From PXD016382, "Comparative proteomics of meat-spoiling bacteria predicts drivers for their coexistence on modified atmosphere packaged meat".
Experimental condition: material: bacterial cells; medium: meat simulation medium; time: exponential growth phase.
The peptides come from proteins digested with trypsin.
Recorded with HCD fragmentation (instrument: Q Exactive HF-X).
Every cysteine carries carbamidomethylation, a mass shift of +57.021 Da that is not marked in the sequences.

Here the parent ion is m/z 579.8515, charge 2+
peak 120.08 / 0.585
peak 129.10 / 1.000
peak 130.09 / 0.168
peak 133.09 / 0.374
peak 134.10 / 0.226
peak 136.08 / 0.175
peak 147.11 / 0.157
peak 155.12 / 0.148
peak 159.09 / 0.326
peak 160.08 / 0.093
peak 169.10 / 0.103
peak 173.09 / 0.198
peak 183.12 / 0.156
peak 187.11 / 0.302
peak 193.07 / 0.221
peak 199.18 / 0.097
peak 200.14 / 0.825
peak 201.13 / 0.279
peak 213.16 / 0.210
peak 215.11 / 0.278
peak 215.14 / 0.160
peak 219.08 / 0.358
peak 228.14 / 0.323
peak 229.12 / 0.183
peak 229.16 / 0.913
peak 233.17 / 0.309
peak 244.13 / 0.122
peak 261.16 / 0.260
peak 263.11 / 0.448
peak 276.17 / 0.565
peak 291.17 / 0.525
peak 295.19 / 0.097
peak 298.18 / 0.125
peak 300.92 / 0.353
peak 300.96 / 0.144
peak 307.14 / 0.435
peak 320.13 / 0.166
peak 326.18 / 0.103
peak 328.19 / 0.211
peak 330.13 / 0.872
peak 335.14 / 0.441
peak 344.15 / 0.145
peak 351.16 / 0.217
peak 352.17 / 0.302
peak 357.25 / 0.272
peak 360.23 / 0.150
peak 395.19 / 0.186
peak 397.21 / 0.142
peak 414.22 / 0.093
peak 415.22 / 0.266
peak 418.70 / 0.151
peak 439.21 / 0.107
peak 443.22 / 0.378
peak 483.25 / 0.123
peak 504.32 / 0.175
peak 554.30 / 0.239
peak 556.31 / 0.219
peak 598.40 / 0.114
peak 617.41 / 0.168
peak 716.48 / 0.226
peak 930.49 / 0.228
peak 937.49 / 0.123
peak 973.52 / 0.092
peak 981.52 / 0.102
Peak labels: 229.16 y(2), 357.25 y(3), 504.32 y(4), 617.41 y(5), 716.48 y(6), 215.11 b(2), 330.13 b(3), 443.22 b(4), 187.11 a(2), 415.22 a(4), 328.19 DIV internal, 344.15 DDI internal, 360.23 VLF internal, 120.08 imm F
Peptide call: VDDIVLFKPL
Match confidence: near certain
Other possibilities: none in contention
Calculated monoisotopic mass: 1157.6696 Da; Error: +16.2 ppm; Matched intensity: 29%; Backbone bonds with an ion: 7 of 9; Precursor neutral mass: 1157.688 Da; Specificity: one end was not made by the enzyme; Stretches of unproven order: V1-D2, P9-L10